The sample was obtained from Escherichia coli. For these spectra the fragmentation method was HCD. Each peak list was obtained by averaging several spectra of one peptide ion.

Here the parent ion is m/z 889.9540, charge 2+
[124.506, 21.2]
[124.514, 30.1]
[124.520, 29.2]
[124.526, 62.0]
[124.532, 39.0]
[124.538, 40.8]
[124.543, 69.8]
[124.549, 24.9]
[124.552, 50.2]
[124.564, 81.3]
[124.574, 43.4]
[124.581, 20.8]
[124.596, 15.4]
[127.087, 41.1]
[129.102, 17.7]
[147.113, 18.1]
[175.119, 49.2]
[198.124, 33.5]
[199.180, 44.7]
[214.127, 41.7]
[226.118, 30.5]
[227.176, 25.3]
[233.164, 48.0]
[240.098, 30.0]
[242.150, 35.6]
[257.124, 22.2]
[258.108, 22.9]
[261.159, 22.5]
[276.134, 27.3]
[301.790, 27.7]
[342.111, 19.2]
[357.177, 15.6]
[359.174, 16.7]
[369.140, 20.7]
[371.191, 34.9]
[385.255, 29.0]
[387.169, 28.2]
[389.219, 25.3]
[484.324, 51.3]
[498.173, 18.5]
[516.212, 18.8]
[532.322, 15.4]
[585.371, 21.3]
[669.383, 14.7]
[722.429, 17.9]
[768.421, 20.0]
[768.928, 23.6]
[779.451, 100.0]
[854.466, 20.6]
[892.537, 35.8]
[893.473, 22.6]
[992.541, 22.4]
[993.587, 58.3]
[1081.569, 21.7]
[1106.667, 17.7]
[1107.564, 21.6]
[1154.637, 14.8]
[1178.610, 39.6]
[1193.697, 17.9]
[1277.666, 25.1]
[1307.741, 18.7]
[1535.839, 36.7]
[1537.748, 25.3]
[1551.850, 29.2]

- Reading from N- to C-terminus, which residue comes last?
  The residue is arginine (R).

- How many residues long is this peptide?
  Residue count: 15.

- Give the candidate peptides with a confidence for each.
  LQEMVADVSHHFPLR (0.99)

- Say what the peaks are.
  y1 at 175.12; y3 at 385.26; y4 at 532.32; y5 at 669.38; y7 at 893.47; y8 at 992.54; y9 at 1107.56; y10 at 1178.61; y11 at 1277.67; y13 at 1537.75; b2 at 242.15; b3 at 371.19

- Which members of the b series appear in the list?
  b2 and b3.

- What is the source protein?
  Adenylate cyclase (cyaA, P00936), residues 520 to 534.

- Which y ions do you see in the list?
  y1, y3, y4, y5, y7, y8, y9, y10, y11 and y13.

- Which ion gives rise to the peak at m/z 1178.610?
  That peak, m/z 1178.610, is y10: the last 10 residues (ADVSHHFPLR), charge 1+.